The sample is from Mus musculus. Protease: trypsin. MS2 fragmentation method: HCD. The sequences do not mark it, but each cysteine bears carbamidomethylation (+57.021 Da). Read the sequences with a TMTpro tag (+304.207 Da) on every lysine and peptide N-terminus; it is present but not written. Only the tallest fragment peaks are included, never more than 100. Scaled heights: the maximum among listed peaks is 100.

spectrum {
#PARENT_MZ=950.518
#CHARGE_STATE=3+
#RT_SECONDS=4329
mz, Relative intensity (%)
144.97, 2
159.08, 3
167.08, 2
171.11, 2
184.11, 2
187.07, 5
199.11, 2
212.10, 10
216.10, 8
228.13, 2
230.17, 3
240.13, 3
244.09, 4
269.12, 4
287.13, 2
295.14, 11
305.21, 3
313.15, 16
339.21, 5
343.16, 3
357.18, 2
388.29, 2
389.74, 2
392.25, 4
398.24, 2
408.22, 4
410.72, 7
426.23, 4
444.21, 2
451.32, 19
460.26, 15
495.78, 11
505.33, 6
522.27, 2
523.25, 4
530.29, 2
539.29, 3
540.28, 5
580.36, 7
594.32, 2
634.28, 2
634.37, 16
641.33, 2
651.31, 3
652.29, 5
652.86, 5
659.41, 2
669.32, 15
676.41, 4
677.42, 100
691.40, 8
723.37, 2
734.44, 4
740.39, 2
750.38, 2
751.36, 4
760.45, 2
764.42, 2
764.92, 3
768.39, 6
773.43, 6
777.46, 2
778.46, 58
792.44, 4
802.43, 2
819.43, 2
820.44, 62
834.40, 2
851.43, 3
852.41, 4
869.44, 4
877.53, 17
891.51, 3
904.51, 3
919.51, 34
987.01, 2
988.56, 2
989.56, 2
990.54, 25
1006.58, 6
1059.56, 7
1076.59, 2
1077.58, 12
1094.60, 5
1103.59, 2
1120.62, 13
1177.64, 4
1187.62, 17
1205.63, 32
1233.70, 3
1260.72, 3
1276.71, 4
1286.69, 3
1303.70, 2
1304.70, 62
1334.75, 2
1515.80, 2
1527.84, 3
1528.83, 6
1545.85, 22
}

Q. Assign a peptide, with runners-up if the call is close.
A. SLEGEVASQVPNTLNEVTPEK
Est. probability: 99%

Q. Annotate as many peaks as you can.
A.
- 159.08: int(AS)
- 171.11: int(VA)
- 184.11: int(PN-CO)
- 187.07: int(EG)
- 199.11: int(TP)
- 212.10: int(PN)
- 216.10: int(SQ)
- 228.13: int(QV)
- 244.09: int(NE)
- 269.12: int(ASQ-H2O)
- 287.13: int(ASQ)
- 295.14: int(PNT-H2O)
- 305.21: whole tag
- 313.15: int(PNT)
- 339.21: y3(2+)
- 343.16: int(NEV)
- 357.18: int(LNE)
- 389.74: y4(2+)
- 392.25: b1
- 426.23: int(PNTL)
- 444.21: int(NEVT)
- 451.32: y1
- 505.33: b2
- 540.28: int(PNTLN)
- 580.36: y2
- 634.37: b3
- 659.41: y3-H2O
- 669.32: int(PNTLNE)
- 677.42: y3
- 691.40: b4
- 760.45: y4-H2O
- 764.42: y11-H2O(2+)
- 764.92: y11-NH3(2+)
- 773.43: y11(2+)
- 778.46: y4
- 792.44: a5
- 802.43: b5-H2O
- 820.44: b5
- 877.53: y5
- 891.51: a6
- 919.51: b6
- 988.56: y6-H2O
- 989.56: y6-NH3
- 990.54: b7
- 1006.58: y6
- 1059.56: b8-H2O
- 1077.58: b8
- 1103.59: y7-NH3
- 1120.62: y7
- 1177.64: a9
- 1187.62: b9-H2O
- 1205.63: b9
- 1233.70: y8
- 1276.71: a10
- 1286.69: b10-H2O
- 1304.70: b10
- 1334.75: y9
- 1515.80: b12
- 1527.84: y11-H2O
- 1528.83: y11-NH3
- 1545.85: y11

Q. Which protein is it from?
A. Reticulon-3 (Rtn3, Q9ES97), residues 529 to 549.

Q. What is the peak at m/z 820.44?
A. Ion: b5. m/z: 820.44. Corresponds to the first 5 residues (SLEGE), charge 1+.

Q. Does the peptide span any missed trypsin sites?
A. Missed sites: 0.